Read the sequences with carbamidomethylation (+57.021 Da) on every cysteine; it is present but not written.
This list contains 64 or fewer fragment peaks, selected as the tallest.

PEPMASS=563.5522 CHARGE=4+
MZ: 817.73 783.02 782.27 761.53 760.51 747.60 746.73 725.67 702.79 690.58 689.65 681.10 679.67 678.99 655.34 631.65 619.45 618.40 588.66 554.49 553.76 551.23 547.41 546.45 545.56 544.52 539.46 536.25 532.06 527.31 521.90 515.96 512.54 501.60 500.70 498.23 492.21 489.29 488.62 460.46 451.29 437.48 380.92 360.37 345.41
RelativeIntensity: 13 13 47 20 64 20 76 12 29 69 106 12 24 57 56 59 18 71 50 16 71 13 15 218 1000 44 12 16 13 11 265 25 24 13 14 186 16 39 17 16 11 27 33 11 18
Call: VLEELHKAE(+14.02)DSLLAAEEAAAK
P(correct): 25%
Alternatives: VLE(+14.02)ELHKAEDSLLAAEEAAAK, 20%; VLEE(+14.02)LHKAEDSLLAAEEAAAK, 20%; VLEELHKAED(+14.02)SLLAAEEAAAK, 15%
These differ only in where the modification sits.
Measured neutral mass: 2250.180 Da
Annotation (top candidate): 380.92 = y8^2, 437.48 = y9^2, 489.29 = y5, 498.23 = b13^3, 521.90 = b14^3, 545.56 = b15^3, 618.40 = y6, 619.45 = y6 iso1, 689.65 = y7, 746.73 = b13^2, 760.51 = y8, 761.53 = y8 iso1, 782.27 = b14^2

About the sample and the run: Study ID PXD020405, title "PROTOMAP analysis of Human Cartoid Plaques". Sampled organism(s): Homo sapiens. Sample conditions: material: carotid atherosclerotic plaque tissue; clinical group: carotid atherosclerosis; method: SDS-PAGE in-gel tryptic digest, label-free LC-MS/MS; fraction: gel band 14. The proteins had been digested by trypsin. The technique used to fragment the peptides was CID. The fragment scans are low resolution (about ±0.5 m/z).